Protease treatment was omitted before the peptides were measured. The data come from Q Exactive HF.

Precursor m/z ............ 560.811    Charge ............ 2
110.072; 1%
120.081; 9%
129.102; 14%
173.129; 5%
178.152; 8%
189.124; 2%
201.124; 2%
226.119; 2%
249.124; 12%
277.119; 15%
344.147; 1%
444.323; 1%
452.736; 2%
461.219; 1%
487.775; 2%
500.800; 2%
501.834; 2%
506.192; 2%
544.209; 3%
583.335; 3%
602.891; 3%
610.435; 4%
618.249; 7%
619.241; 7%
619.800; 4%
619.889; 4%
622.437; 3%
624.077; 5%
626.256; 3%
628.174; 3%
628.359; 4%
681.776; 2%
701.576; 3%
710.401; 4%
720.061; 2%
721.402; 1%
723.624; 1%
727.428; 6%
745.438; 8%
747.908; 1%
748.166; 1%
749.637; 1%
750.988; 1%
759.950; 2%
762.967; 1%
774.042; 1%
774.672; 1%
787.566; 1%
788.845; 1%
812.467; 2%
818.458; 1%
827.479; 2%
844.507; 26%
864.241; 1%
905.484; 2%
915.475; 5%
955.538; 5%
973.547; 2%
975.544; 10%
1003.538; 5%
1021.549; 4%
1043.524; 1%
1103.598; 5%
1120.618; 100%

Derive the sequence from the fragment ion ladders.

Precursor at m/z 560.811 and 2+, hence neutral mass 1119.607 Da.

The y ladder begins at 19.018 (water plus a proton) and is read from the C-terminus:
y2 189.124: +170.106 = perhaps A + V, or G + L/I (order unknown)
y ion 745.438: +556.314 = a stretch of undetermined residues
y ion 844.507: +99.069 = V
y ion 973.547: +129.040 = E
Between the last y ion and the whole peptide (MH+): 147.07 = F

b ladder, starting at 1.007 for a proton, read from the N-terminus:
b2 277.119: +276.112 = perhaps E + F (order unknown)
b ion 818.458: +541.339 = a stretch of undetermined residues
b ion 1003.538: +185.080 = perhaps A + N, or G + Q (order unknown)
From: last b ion; to: whole peptide (MH+ - H2O); difference: 99.07 = V

Joining the ladders at b 818.458 and y 745.438: 442.27 = a stretch of undetermined residues
Joining the ladders at b 818.458 and y 189.124: 114.04 = N
Joining the ladders at b 1003.538 and y 189.124: 71.04 = A

So far the sequence reads FEV[gap 442.27]NAV, with masses in place of the unread parts.

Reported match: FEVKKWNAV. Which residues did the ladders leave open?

KKW accounts for the 442.27 gap (calc. 442.269).
Total: 1119.608 Da calculated, 1119.607 Da from the precursor.

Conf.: high
Ion assignments:
1120.618 → parent+
844.507 → y7+
277.119 → b2+
249.124 → a2+
975.544 → a8+
120.081 → F immonium
745.438 → y6+
915.475 → b7-NH3+
1003.538 → b8+
955.538 → y8-H2O+
827.479 → y7-NH3+
973.547 → y8+
189.124 → y2+
818.458 → b6+